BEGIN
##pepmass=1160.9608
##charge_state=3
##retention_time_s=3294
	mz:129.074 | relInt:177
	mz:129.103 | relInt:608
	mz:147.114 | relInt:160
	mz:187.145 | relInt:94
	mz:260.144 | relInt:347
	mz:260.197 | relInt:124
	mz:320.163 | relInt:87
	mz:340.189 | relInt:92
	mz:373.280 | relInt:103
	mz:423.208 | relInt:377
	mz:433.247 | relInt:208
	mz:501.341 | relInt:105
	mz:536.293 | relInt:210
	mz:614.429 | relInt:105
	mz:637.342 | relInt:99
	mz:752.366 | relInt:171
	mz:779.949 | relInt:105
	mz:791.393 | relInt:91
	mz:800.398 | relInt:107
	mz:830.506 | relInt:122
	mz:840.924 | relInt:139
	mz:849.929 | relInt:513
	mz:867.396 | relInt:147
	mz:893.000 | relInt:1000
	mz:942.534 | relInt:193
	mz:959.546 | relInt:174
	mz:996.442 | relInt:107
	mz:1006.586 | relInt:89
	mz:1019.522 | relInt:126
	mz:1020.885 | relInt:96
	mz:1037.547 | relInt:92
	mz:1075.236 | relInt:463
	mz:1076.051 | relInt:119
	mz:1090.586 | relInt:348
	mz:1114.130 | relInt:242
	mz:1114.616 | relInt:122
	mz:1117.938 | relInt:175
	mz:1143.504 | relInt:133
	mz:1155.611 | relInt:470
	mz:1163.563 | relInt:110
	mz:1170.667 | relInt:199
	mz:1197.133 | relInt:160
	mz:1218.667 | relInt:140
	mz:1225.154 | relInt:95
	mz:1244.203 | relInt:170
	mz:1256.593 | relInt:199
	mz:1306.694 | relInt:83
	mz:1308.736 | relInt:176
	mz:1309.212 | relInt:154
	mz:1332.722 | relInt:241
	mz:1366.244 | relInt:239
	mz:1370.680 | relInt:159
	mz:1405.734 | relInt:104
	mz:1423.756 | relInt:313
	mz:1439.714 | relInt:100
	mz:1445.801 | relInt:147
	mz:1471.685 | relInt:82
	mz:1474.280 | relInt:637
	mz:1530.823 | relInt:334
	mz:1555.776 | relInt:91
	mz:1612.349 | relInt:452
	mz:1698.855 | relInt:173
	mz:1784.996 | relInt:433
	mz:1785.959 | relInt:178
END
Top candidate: MKYLVEDEFVNTKVPEIINKMESELGALIK (confidence 0.99)
Formula: C157H258N36O48S2
Explained intensity: 44%
Backbone bonds with an ion: 20 of 29
Measured neutral mass: 3479.861 Da
Stretches of unproven order: M1-K2, E6-V10, N11-T12, P15-E16, S23-E24, G26-A27
Fragment annotation: 129.103 is y1-H2O; 147.114 is y1; 187.145 is y3++; 260.144 is b2; 260.197 is y2; 340.189 is PEI internal; 373.280 is y3; 423.208 is b3; 501.341 is y5; 536.293 is b4; 614.429 is y6; 779.949 is y14++; 830.506 is y8; 893.000 is y16++; 942.534 is y17++; 959.546 is y9; 1006.586 is y18++; 1090.586 is y10; 1114.130 is y20++; 1218.667 is y11; 1332.722 is y12; 1423.756 is y25++; 1445.801 is y13; 1784.996 is y16

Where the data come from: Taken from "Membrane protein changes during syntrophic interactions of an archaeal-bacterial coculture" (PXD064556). Organisms in this study: Nitratidesulfovibrio vulgaris str. Hildenborough and Methanococcus maripaludis S2. Proteins were subjected to digestion with trypsin. Setup: Orbitrap Exploris 480, HCD.